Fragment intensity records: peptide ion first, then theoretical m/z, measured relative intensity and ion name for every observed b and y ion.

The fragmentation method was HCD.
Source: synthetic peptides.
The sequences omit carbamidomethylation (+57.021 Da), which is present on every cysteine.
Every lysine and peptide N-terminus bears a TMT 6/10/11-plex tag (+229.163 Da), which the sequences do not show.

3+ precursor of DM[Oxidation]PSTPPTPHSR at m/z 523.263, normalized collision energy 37
* 175.1190  6 = y1
* 200.1086  4 = y3^2
* 248.6350  13 = y4^2
* 262.1510  4 = y2
* 299.1588  2 = y5^2
* 345.1971  23 = b1
* 347.6852  16 = y6^2
* 396.2116  63 = y7^2
* 399.2099  5 = y3
* 492.2325  100 = b2
* 496.2627  45 = y4
* 589.2853  2 = b3
* 597.3104  15 = y5
* 676.3173  21 = b4
* 694.3631  85 = y6
* 777.3651  24 = b5
* 791.4158  68 = y7
* 892.4636  9 = y8
* 979.4955  1 = y9

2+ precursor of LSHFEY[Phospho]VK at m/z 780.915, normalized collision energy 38
* 343.2543  66 = b1
* 376.2757  100 = y1
* 430.2863  35 = b2
* 475.3441  13 = y2
* 566.2755  6 = y6^2
* 567.3452  30 = b3
* 609.7915  8 = y7^2
* 714.4136  15 = b4
* 718.3738  15 = y3
* 843.4562  21 = b5
* 847.4164  13 = y4
* 994.4848  30 = y5
* 1086.4858  10 = b6
* 1131.5437  11 = y6
* 1185.5543  14 = b7
* 1218.5758  18 = y7

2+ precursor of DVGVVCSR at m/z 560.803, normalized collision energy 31
* 175.1190  46 = y1
* 262.1510  16 = y2
* 345.1971  75 = b1
* 422.1816  10 = y3
* 444.2656  31 = b2
* 501.2870  21 = b3
* 521.2501  19 = y4
* 600.3555  88 = b4
* 620.3185  7 = y5
* 677.3399  52 = y6
* 699.4238  100 = b5
* 776.4083  99 = y7
* 859.4545  36 = b6
* 946.4865  24 = b7

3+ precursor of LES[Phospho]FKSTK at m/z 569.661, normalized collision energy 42
* 343.2543  78 = b1
* 376.2757  100 = y1
* 461.3103  24 = y4^2
* 472.2969  59 = b2
* 477.3234  30 = y2
* 534.8445  59 = y5^2
* 564.3555  59 = y3

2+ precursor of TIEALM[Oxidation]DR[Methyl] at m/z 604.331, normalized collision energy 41
* 189.1346  100 = y1
* 304.1616  12 = y2
* 331.2179  30 = b1
* 444.3019  14 = b2
* 573.3445  32 = b3
* 644.3817  34 = b4
* 757.4657  13 = b5